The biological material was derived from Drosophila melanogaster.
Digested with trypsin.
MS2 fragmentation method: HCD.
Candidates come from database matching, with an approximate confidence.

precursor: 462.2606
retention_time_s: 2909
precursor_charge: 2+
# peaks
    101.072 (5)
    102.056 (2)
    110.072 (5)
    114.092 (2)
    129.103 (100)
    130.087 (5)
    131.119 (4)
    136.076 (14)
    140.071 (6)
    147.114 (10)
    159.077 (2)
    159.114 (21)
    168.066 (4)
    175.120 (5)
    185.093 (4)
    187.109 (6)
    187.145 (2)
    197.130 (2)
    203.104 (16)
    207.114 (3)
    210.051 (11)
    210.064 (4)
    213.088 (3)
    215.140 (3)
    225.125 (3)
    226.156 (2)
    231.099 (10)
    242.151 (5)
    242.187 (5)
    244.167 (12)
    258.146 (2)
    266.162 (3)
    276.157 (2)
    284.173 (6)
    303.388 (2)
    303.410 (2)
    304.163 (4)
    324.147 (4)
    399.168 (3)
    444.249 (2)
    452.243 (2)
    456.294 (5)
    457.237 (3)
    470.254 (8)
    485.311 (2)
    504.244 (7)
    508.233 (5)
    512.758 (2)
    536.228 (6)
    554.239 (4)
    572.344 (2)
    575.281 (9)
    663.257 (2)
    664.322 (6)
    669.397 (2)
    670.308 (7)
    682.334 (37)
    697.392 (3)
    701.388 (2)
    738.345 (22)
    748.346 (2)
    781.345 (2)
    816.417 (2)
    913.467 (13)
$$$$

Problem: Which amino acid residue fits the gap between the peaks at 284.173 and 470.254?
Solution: The gap equals 186.081 and corresponds to tryptophan (W), which has a residue mass of 186.079.

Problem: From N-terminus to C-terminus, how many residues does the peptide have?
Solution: 7 residues.

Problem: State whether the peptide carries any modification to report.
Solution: No.

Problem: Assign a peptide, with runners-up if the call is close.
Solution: IKPDWHK
Match confidence: good
Alternatives: nothing close

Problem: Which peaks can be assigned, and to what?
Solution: 110.072 (Imm-H), 129.103 (y1-H2O), 130.087 (y1-NH3), 147.114 (y1), 242.187 (b2), 266.162 (y2-H2O), 284.173 (y2), 452.243 (y3-H2O), 470.254 (y3), 664.322 (y5-H2O), 682.334 (y5)
Likely co-fragmented peptide: TEIQPDEKAEPK, charge 3, m/z 462.24; its peaks: 231.099 (b2), 244.167 (y2), 444.249 (y4), 572.344 (y5), 701.388 (y6), 816.417 (y7), 913.467 (y8)